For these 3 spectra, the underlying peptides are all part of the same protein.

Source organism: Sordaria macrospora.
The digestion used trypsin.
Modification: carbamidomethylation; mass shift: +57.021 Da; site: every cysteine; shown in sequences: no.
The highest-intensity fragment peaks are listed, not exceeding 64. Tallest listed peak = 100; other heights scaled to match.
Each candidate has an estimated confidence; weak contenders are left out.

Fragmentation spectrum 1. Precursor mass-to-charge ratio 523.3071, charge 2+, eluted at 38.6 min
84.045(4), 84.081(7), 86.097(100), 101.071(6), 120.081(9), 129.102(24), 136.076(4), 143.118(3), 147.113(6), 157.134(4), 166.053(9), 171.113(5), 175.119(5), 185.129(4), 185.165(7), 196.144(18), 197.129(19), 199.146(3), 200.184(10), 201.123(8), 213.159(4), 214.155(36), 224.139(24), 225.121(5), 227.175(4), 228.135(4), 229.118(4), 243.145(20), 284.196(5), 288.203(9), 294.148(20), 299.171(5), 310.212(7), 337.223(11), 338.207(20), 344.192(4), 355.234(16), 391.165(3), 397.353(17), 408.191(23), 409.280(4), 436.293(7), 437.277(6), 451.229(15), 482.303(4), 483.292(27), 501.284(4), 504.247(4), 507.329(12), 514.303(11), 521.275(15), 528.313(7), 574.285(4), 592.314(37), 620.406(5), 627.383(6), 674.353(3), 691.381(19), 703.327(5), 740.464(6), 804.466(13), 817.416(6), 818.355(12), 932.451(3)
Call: QLIVAINKM[Oxidation] [secure, 99%]
Assignments: 166.053 is y1, 294.148 is y2, 408.191 is y3, 521.275 is y4, 592.314 is y5, 691.381 is y6, 804.466 is y7, 355.234 is b3, 344.192 is y3-64, 391.165 is y3-17, 504.247 is y4-17, 528.313 is y5-64, 627.383 is y6-64, 674.353 is y6-17, 740.464 is y7-64, 224.139 is b2-18, 225.121 is b2-17, 337.223 is b3-18, 338.207 is b3-17, 436.293 is b4-18, 437.277 is b4-17, 507.329 is b5-18, 101.071 is a1, 214.155 is a2, 514.303 is p-18(2+), 143.118 is int(VA-28), 157.134 is int(AI-28), 171.113 is int(VA), 185.129 is int(AI), 185.165 is int(IV-28), 213.159 is int(IV), 227.175 is int(LI), 228.135 is int(IN), 243.145 is int(NK), 284.196 is int(IVA), 299.171 is int(AIN), 84.045 is imm Q-17, 84.081 is imm K-17, 86.097 is imm L/I

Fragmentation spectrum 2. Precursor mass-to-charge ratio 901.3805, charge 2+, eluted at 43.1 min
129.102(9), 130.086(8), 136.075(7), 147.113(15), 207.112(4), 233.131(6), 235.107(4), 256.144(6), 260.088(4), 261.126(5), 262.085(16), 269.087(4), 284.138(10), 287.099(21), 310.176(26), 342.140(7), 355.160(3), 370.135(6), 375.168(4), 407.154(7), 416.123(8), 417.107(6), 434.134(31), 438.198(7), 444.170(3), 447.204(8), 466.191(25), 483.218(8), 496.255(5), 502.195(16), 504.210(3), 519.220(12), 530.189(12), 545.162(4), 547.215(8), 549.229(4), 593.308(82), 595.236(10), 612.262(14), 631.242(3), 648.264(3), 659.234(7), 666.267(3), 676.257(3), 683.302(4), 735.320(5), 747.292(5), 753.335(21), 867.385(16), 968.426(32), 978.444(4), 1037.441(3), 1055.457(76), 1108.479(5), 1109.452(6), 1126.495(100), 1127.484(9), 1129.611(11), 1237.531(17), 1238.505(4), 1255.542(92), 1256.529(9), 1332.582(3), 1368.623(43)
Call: GDNM[Oxidation]LEASTNCPWYK [secure, 99%]
Assignments: 147.113 is y1, 310.176 is y2, 496.255 is y3, 593.308 is y4, 753.335 is y5, 867.385 is y6, 968.426 is y7, 1055.457 is y8, 1126.495 is y9, 1255.542 is y10, 1368.623 is y11, 287.099 is b3, 434.134 is b4, 547.215 is b5, 676.257 is b6, 747.292 is b7, 129.102 is y1-18, 130.086 is y1-17, 1037.441 is y8-18, 1108.479 is y9-18, 1237.531 is y10-18, 1238.505 is y10-17, 269.087 is b3-18, 370.135 is b4-64, 416.123 is b4-18, 417.107 is b4-17, 483.218 is b5-64, 530.189 is b5-17, 612.262 is b6-64, 659.234 is b6-17, 683.302 is b7-64, 519.220 is a5, 648.264 is a6, 233.131 is int(M[Oxidation]L-28), 256.144 is int(PW-28), 261.126 is int(M[Oxidation]L), 262.085 is int(NM[Oxidation]), 284.138 is int(PW), 375.168 is int(NM[Oxidation]L), 444.170 is int(CPW), 447.204 is int(PWY), 504.210 is int(NM[Oxidation]LE), 136.075 is imm Y

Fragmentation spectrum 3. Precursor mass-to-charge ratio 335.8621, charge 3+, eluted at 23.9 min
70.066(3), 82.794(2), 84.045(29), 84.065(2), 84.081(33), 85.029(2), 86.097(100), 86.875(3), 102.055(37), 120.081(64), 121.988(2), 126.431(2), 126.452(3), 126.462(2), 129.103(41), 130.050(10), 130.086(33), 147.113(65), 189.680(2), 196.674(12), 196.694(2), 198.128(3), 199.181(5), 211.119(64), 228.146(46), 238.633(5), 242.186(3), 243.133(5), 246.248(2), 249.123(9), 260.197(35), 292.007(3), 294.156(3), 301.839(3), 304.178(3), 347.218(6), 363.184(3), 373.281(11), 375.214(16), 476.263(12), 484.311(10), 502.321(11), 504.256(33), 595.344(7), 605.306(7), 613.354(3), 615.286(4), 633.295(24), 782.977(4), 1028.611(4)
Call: ARFEEIIK [secure, 99%]
Assignments: 147.113 is y1, 260.197 is y2, 373.281 is y3, 502.321 is y4, 228.146 is b2, 375.214 is b3, 504.256 is b4, 633.295 is b5, 129.103 is y1-18, 130.086 is y1-17, 242.186 is y2-18, 484.311 is y4-18, 613.354 is y5-18, 211.119 is b2-17, 615.286 is b5-18, 347.218 is a3, 476.263 is a4, 605.306 is a5, 243.133 is int(EI), 304.178 is int(RF), 84.045 is imm E-18, 84.081 is imm K-17, 86.097 is imm L/I, 102.055 is imm E, 120.081 is imm F

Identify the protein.
Elongation factor 1-alpha (TEF, Q09069).

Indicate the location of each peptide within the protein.
QLIVAINKM (148-156), ARFEEIIK (164-171), GDNMLEASTNCPWYK (197-211).

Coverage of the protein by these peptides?
Of 460 residues, they cover 32 (7%).